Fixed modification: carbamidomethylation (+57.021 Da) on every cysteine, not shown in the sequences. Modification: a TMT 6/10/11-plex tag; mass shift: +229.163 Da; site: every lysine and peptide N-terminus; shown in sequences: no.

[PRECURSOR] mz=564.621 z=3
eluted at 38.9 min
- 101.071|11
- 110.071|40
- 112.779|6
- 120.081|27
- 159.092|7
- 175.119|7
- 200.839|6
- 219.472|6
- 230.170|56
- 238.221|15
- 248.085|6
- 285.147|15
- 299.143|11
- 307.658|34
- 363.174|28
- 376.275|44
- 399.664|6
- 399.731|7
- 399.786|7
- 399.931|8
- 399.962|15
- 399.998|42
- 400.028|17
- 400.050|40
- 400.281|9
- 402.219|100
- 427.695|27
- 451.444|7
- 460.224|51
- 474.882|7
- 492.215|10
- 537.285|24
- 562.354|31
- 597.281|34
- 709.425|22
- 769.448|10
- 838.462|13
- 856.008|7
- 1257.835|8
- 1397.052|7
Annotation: 376.28 -> y1 +K; 562.35 -> y2 +W; 709.43 -> y3 +F; 838.46 -> y4 +E; 460.22 -> b2 +N[Deamidated]D; 597.28 -> b3 +H; 299.14 -> b3++; 363.17 -> b4++ +Q; 427.70 -> b5++ +E; 492.22 -> b6++ +E; 101.07 -> Imm-Q; 110.07 -> Imm-H; 120.08 -> Imm-F; 159.09 -> Imm-W; 230.17 -> tag ion
Plausible peptides:
- N[Deamidated]DHQEEFWK (confidence 0.98)
Chemical formula: C71[13C]8H112N16[15N]2O23 | Matched intensity: 50% | Cleavages seen: 7 of 8 | Observed mass: 1690.841 Da | Stretches of unproven order: N1-D2

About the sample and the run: Sample source (organism): Rattus norvegicus. Digestion protease: trypsin. Data were collected with HCD fragmentation on Q Exactive.